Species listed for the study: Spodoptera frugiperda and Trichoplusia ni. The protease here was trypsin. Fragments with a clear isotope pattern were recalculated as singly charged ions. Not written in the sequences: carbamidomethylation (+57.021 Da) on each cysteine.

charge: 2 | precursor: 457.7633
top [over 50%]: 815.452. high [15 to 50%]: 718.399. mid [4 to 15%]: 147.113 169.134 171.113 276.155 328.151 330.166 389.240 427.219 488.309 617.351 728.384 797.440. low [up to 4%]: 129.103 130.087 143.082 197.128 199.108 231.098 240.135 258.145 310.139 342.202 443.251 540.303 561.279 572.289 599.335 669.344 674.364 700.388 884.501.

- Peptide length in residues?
  8 residues.

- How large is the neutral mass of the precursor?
  Applying (m/z − 1.00728) × 2 yields 913.512 Da.

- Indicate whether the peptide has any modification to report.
  No, none to report.

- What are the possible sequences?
  VPTEVLEK [0.99]

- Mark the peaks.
  129.10 -> y1-H2O | 130.09 -> y1-NH3 | 147.11 -> y1 | 169.13 -> a2 | 171.11 -> PT-CO internal | 197.13 -> b2 | 199.11 -> PT internal | 231.10 -> TE internal | 258.15 -> y2-H2O | 276.16 -> y2 | 310.14 -> PTE-H2O internal | 328.15 -> PTE internal | 330.17 -> TEV internal | 342.20 -> EVL internal | 389.24 -> y3 | 427.22 -> b4 | 443.25 -> TEVL internal | 488.31 -> y4 | 540.30 -> PTEVL internal | 599.34 -> y5-H2O | 617.35 -> y5 | 669.34 -> PTEVLE internal | 700.39 -> y6-H2O | 718.40 -> y6 | 797.44 -> y7-H2O | 815.45 -> y7

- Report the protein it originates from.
  Monocarboxylate transporter 14-like (LOC113493789, A0A7E5VH19, Trichoplusia ni), residues 364 to 371.

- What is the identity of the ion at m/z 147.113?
  That's y1 at m/z 147.113, in other words the last residue (K), charge 1+.

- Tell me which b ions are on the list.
  b2 and b4.